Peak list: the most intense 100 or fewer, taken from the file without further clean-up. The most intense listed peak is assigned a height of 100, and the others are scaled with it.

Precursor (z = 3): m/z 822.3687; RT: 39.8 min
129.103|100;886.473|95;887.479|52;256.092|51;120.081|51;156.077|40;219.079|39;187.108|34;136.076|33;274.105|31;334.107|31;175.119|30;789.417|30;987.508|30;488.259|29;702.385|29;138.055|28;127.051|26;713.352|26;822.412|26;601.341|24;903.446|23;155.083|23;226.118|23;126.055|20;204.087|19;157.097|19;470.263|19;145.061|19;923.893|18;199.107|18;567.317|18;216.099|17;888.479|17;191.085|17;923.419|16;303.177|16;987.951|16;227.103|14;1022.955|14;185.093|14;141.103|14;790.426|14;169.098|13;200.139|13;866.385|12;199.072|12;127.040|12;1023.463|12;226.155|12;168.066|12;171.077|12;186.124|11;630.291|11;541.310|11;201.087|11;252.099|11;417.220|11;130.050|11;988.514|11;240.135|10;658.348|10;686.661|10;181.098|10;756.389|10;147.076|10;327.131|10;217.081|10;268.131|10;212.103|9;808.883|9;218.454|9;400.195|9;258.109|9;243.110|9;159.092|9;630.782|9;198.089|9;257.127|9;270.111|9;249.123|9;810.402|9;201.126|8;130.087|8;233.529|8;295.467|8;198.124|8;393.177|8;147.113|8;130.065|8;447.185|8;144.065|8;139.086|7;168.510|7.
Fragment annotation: y9 at 886.47 | y9 iso1 at 887.48 | b3-H2O at 256.09 | immonium F at 120.08 | immonium Y at 136.08 | b3 at 274.11 | y1 at 175.12 | y8 at 789.42 | y10 at 987.51 | y5 at 488.26 | y7 at 702.39 | b2-H2O at 127.05 | y6 at 601.34 | PSTLA internal at 470.26 | b2 at 145.06 | b18-H2O 2+ at 923.89 | y9 iso2 at 888.48 | y18 2+ at 923.42 | y3 at 303.18 | y20 2+ at 1022.96 | y8 iso1 at 790.43 | y20 2+ iso1 at 1023.46 | y4 at 417.22 | y10 iso1 at 988.51 | y16 2+ at 808.88 | y4-NH3 at 400.20 | ANG internal at 243.11
Top candidate: GSEFAKDNTGYGNDTPSTLANGAR and a sodium ion in place of a proton (+21.982 Da), position not fixed by the fragments
Estimated probability: 90%
Observed mass: 2464.084 Da

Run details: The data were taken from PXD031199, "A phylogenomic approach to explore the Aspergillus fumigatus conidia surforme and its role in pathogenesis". Sample conditions: material: conidial surface peptides (trypsin shaving); medium: potato dextrose agar. The proteins had been digested by trypsin. MS used: Q Exactive HF.